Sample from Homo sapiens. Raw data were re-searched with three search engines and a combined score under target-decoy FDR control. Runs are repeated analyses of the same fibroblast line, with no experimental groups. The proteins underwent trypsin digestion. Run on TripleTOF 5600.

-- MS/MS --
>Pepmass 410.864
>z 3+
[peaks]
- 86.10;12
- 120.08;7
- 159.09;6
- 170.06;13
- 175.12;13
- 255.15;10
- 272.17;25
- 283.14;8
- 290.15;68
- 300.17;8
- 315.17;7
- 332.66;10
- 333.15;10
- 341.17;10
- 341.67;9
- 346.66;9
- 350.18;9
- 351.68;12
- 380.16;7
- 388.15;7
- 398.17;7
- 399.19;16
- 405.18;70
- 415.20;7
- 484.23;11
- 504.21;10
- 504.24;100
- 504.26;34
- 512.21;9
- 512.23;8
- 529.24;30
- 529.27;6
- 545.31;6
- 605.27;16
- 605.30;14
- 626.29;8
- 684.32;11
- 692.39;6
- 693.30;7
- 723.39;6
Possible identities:
#1 WIDNPTVDDR (prob. 99%)
Mods: none
Chemical formula: C53H79N15O19
Calculated monoisotopic mass: 1229.5677 Da
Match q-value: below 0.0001
Protein: Vinculin (VCL, P18206)
Location: 503-512
Observed mass: 1229.570 Da
Stretches of unproven order: W1-I2
Peak assignments: Imm-L/I = 86.10, y1+ = 175.12, a2+ = 272.17, y2+ = 290.15, b2+ = 300.17, y6++ = 351.68, y3-NH3+ = 388.15, y3+ = 405.18, b3+ = 415.20, y4+ = 504.24, b4-NH3+ = 512.21, b4+ = 529.24, b5+ = 626.29, y6-H2O+ = 684.32